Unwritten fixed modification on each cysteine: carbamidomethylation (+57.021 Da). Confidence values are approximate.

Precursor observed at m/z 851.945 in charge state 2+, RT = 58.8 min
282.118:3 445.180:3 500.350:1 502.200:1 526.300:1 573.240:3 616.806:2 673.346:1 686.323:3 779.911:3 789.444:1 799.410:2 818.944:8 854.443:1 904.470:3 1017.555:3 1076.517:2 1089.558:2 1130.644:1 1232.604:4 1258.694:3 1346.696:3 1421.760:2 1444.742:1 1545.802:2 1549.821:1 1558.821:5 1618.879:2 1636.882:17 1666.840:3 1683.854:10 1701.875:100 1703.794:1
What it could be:
1. GSHYGALIDSSDVIIR | very strong, 99%
Intensity explained: 19% | Cleavages seen: 9 of 15 | Observed mass: 1701.875 Da
Fragment matches:
- 282.118: b3
- 445.180: b4
- 500.350: y4
- 502.200: b5
- 573.240: b6
- 686.323: b7
- 779.911: y14++
- 789.444: y7
- 799.410: b8
- 904.470: y8
- 1017.555: y9
- 1130.644: y10
- 1258.694: y12
- 1421.760: y13
- 1558.821: y14

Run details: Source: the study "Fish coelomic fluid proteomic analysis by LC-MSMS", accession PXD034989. Cleavage enzyme: trypsin. The mass spectrometer used for acquisition was timsTOF Pro.